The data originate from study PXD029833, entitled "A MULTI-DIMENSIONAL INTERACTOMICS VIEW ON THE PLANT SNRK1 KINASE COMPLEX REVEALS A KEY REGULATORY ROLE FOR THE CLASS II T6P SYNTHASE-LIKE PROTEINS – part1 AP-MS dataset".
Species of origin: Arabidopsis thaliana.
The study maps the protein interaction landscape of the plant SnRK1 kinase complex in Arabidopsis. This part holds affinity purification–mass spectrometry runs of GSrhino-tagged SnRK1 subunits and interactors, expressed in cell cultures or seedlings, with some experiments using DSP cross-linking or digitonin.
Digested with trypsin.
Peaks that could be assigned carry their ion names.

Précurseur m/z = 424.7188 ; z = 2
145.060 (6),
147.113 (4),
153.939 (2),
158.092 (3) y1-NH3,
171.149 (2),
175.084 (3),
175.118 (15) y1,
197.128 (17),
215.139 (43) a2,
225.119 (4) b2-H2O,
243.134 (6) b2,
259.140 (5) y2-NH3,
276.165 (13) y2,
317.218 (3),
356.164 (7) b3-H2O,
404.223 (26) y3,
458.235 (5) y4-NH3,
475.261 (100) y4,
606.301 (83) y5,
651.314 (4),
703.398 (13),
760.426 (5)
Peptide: ELMAQTR
Probability correct: 99%
PTMs: none; Molecular formula: C34H61N11O12S; Monoisotopic mass: 847.4222 Da; Precursor mass error: +1.0 ppm; Explained intensity: 84%; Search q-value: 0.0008; Measured neutral mass: 847.423 Da; Order taken from the database: E1-L2